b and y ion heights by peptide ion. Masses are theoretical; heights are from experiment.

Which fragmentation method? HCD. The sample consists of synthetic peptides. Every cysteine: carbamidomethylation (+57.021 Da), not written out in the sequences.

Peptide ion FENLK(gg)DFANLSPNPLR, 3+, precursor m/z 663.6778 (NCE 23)
175.12(0.03) <y1>; 277.12(0.15) <b2>
298.68(0.21) <y5++>; 342.20(0.08) <y6++>
385.26(0.05) <y3>; 391.16(0.07) <b3>
455.76(0.04) <y8++>; 499.30(0.03) <y4>
504.25(0.11) <b4>; 504.74(0.01) <b7++>
540.26(0.06) <b8++>; 596.35(1.00) <y5>
597.28(0.11) <b9++>; 622.33(0.01) <y11++>
653.82(0.27) <b10++>; 683.38(0.71) <y6>
697.34(0.25) <b11++>; 743.39(0.15) <y12++>
746.38(0.06) <b5>; 796.47(0.17) <y7>
799.94(0.04) <y13++>; 802.89(0.01) <b13++>
856.96(0.27) <y14++>; 861.41(0.03) <b6>
910.51(0.13) <y8>; 921.48(0.03) <y15++>
981.55(0.02) <y9>; 1008.48(0.03) <b7>
1079.52(0.07) <b8>; 1193.56(0.05) <b9>
1243.64(0.01) <y11>; 1306.64(0.02) <b10>
1393.67(0.04) <b11>

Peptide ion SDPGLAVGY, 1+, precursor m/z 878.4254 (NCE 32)
239.10(0.14) <y2>; 338.17(0.05) <y3>
357.14(0.29) <b4>; 409.21(0.05) <y4>
470.22(0.45) <b5>; 541.26(1.00) <b6>
640.33(0.49) <b7>; 676.37(0.38) <y7>
697.35(0.09) <b8>

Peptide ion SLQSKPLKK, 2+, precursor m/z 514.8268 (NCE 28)
147.11(0.81) <y1>; 201.12(0.70) <b2>
275.21(0.16) <y2>; 329.18(0.24) <b3>
414.77(0.59) <y7++>; 416.21(0.16) <b4>
471.31(0.14) <y8++>; 485.34(0.57) <y4>
613.44(0.18) <y5>; 700.47(0.93) <y6>
754.45(0.20) <b7>; 828.53(1.00) <y7>
882.54(0.28) <b8>

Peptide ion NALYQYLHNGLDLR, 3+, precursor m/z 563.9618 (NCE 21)
186.09(0.28) <b2>; 288.20(0.18) <y2>
299.17(0.28) <b3>; 403.23(0.01) <y3>
412.72(0.03) <y7++>; 462.23(0.03) <b4>
469.26(0.03) <y8++>; 550.80(0.10) <y9++>
559.27(0.01) <b9++>; 573.34(0.03) <y5>
614.83(0.18) <y10++>; 687.38(0.03) <y6>
696.36(1.00) <y11++>; 701.84(0.03) <b12++>
752.90(0.89) <y12++>; 788.42(0.07) <y13++>
824.44(0.03) <y7>; 937.52(0.01) <y8>
1100.58(0.01) <y9>

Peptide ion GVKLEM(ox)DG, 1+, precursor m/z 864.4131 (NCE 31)
157.10(0.03) <b2>; 191.07(0.04) <y2>
285.19(0.20) <b3>; 338.10(0.31) <y3>
398.28(1.00) <b4>; 467.14(0.12) <y4>
527.32(0.72) <b5>; 580.23(0.23) <y5>
674.35(0.20) <b6>; 708.32(0.56) <y6>
789.38(0.23) <b7>

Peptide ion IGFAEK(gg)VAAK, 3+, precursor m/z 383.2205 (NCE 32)
147.11(0.75) <y1>; 171.11(0.39) <b2>
218.15(0.72) <y2>; 289.19(1.00) <y3>
318.18(0.16) <b3>; 388.26(0.83) <y4>
415.74(0.17) <y7++>; 489.27(0.11) <y8++>
518.26(0.06) <b5>; 630.39(0.48) <y5>
759.44(0.54) <y6>; 830.47(0.94) <y7>

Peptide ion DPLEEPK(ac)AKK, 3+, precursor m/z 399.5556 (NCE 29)
147.11(0.58) <y1>; 213.09(0.48) <b2>
275.21(0.14) <y2>; 307.21(0.85) <y5++>
326.17(0.18) <b3>; 346.24(0.41) <y3>
371.73(0.05) <y6++>; 436.25(0.28) <y7++>
455.21(0.10) <b4>; 492.79(0.40) <y8++>
516.35(0.21) <y4>; 541.32(0.07) <y9++>
584.26(0.05) <b5>; 613.40(1.00) <y5>
742.45(0.34) <y6>; 871.49(0.23) <y7>
984.57(0.03) <y8>

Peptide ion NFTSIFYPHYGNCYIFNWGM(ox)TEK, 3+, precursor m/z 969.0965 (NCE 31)
147.11(0.15) <y1>; 262.12(1.00) <b2>
276.16(0.05) <y2>; 363.17(0.24) <b3>
377.20(0.18) <y3>; 524.24(0.10) <y4>
581.26(0.28) <y5>; 767.34(0.24) <y6>
801.35(0.06) <b13++>; 881.38(0.19) <y7>
968.41(0.11) <y15++>; 1016.94(0.29) <y16++>
1028.45(0.33) <y8>; 1098.47(0.06) <y17++>
1141.53(0.11) <y9>; 1228.55(0.07) <y19++>
1304.60(0.11) <y10>; 1322.59(0.05) <y21++>
1635.69(0.08) <y13>

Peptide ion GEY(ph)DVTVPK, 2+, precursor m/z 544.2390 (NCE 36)
147.11(0.17) <y1>; 187.07(0.13) <b2>
244.17(1.00) <y2>; 343.23(0.07) <y3>
430.10(0.10) <b3>; 444.28(0.05) <y4>
543.35(0.03) <y5>; 545.13(0.19) <b4>
644.20(0.05) <b5>; 658.38(0.04) <y6>
745.24(0.03) <b6>; 901.41(0.06) <y7>

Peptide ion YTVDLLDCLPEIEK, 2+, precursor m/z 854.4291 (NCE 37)
147.11(0.07) <y1>; 265.12(0.29) <b2>
276.16(0.10) <y2>; 389.24(0.18) <y3>
479.21(0.17) <b4>; 502.24(0.05) <y8++>
518.28(0.05) <y4>; 592.30(0.02) <b5>
615.33(1.00) <y5>; 888.45(0.13) <y7>
1003.48(0.20) <y8>; 1116.56(0.14) <y9>
1229.64(0.05) <y10>; 1344.67(0.06) <y11>
1443.74(0.01) <y12>

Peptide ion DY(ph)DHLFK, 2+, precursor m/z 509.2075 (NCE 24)
147.11(0.77) <y1>; 294.18(1.00) <y2>
359.06(0.41) <b2>; 407.27(0.38) <y3>
451.69(0.94) <y6++>; 474.09(0.23) <b3>
544.32(0.33) <y4>; 611.15(0.57) <b4>
659.35(0.68) <y5>; 724.23(0.80) <b5>
871.30(0.83) <b6>; 902.38(0.03) <y6>

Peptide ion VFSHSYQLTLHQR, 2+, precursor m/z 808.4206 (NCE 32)
175.12(0.19) <y1>; 247.14(0.12) <b2>
303.18(0.19) <y2>; 334.18(0.02) <b3>
440.24(0.27) <y3>; 471.24(0.14) <b4>
529.79(0.02) <y8++>; 553.32(0.19) <y4>
558.27(0.18) <b5>; 573.31(0.04) <y9++>
641.84(0.37) <y10++>; 654.37(0.36) <y5>
685.35(0.33) <y11++>; 721.33(0.05) <b6>
758.89(0.15) <y12++>; 767.45(0.34) <y6>
849.39(0.08) <b7>; 895.51(0.40) <y7>
962.47(0.05) <b8>; 1058.57(0.58) <y8>
1063.52(0.02) <b9>; 1145.61(1.00) <y9>
1176.60(0.02) <b10>; 1282.67(0.10) <y10>
1369.70(0.15) <y11>; 1441.72(0.02) <b12>